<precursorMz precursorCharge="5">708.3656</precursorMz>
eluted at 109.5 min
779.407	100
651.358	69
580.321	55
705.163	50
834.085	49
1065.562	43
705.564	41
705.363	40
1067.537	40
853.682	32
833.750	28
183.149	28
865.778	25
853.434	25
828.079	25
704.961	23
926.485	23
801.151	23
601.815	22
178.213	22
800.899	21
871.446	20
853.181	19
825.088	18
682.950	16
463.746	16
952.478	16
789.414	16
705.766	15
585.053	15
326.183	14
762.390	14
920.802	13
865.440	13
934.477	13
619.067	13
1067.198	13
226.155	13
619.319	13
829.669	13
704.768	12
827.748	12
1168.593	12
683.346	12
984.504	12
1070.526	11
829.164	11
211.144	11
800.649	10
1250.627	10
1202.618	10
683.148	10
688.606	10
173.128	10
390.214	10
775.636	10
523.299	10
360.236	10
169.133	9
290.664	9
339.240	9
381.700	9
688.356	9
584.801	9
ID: KPITFSDYIHPVC[Carbamidomethyl]LPDRETAASLFQAGYKGR - 0.99
PTMs: carbamidomethylation on C13; Calculated mass: 3536.7875 Da; Intensity explained: 58%; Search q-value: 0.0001; Precursor neutral mass: 3536.792 Da
Fragment matches:
183.149 → internal-PI-CO
211.144 → internal-PI
226.155 → b2+
290.664 → y5++
326.183 → y6++
339.240 → b3+
360.236 → y3+
381.700 → y7-NH3++
390.214 → y7++
463.746 → y8++
523.299 → y4+
580.321 → y5+
601.815 → b10++
651.358 → y6+
704.768 → p-H2O^5
704.961 → p-NH3^5
705.163 → p-NH3^5 isotope
705.363 → p-NH3^5 2nd isotope
705.564 → p-NH3^5 3rd isotope
762.390 → y7-NH3+
789.414 → b7+
825.088 → y22+++
833.750 → b22+++
834.085 → b22+++ isotope
871.446 → b23+++
926.485 → y8+
952.478 → b8+
1065.562 → b9+
1067.198 → y28+++
1067.537 → y28+++ isotope
1070.526 → y19++
1168.593 → y21++
1202.618 → b10+

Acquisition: Source organism: Macaca mulatta. Conditions of this sample: material: depleted plasma; health: cortical injury of primary motor cortex; time: 14 days after injury (before second infusion). Enzymatic digestion was performed using trypsin. Mass spectrometer Orbitrap Fusion Lumos, fragmentation HCD.